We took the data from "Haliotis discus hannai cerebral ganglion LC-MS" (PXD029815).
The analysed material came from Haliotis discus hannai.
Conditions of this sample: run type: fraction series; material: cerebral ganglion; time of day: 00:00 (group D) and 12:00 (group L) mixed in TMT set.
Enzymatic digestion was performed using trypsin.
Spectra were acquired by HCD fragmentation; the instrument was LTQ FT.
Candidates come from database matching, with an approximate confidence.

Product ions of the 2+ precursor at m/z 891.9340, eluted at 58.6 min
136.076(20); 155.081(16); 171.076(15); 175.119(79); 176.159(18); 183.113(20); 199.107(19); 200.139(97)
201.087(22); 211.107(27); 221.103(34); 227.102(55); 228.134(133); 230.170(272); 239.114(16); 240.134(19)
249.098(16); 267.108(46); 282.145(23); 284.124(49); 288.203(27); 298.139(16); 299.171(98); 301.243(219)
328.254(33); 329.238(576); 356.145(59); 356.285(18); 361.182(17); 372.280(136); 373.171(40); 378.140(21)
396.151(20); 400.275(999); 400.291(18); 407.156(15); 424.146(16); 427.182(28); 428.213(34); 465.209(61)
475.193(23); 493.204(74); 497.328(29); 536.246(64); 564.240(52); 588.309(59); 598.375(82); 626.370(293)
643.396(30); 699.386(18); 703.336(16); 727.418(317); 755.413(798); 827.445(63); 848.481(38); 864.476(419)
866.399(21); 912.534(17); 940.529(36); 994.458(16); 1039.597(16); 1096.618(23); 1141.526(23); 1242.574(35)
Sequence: NLAEITFQYDQVADR
Est. probability: 90%
PTMs: none
Elemental formula: C78H119N21O27
Precursor error: -2.8 ppm
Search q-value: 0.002
Source protein: Paramyosin (A0A286QYA2)
Residues: 57-71
Neutral mass: 1781.853 Da
Assigned peaks: 175.119 [y1] | 361.182 [y3] | 588.309 [y5] | 703.336 [y6] | 866.399 [y7] | 994.458 [y8] | 1141.526 [y9] | 1242.574 [y10] | 228.134 [b2] | 299.171 [b3] | 428.213 [b4] | 211.107 [b2-NH3] | 282.145 [b3-NH3] | 200.139 [a2] | 136.076 [imm. Y]